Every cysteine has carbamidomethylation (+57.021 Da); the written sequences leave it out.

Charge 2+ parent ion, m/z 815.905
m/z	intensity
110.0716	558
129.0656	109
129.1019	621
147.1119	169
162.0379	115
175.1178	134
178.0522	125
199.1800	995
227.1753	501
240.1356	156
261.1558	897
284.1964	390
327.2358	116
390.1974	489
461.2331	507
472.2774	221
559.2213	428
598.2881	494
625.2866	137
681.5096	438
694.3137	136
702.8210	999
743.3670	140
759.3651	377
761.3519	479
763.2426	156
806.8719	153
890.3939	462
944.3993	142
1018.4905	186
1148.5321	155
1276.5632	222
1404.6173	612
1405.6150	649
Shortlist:
1. LLGAEEKEYHAEGGK (99%)
Molecular formula: C71H111N19O25; Cleavages seen: 12 of 14; Protein: Epidermal growth factor receptor (EGFR, P00533); Position in protein: 861-875; Observed mass: 1629.795 Da
Fragment matches:
m/z 702.8210: y13^2
m/z 199.1800: a2
m/z 261.1558: y3
m/z 1405.6150: y13 isotope
m/z 129.1019: y1-H2O
m/z 1404.6173: y13
m/z 110.0716: imm. H
m/z 461.2331: y5
m/z 227.1753: b2
m/z 598.2881: y6
m/z 390.1974: y4
m/z 761.3519: y7
m/z 890.3939: y8
m/z 284.1964: b3
m/z 759.3651: y14^2
m/z 1276.5632: y11
m/z 1018.4905: y9
m/z 147.1119: y1
m/z 694.3137: y13-NH3^2
m/z 129.0656: internal GA

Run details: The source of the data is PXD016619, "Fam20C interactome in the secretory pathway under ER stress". Origin (species): Homo sapiens. Experimental condition: strain: HepG2; material: cells; genotype: FLAG-tagged Fam20C overexpression; extract: anti-FLAG immunoprecipitation, in-gel digest. Enzyme: trypsin. Tandem mass spectra were obtained on Q Exactive by means of HCD fragmentation.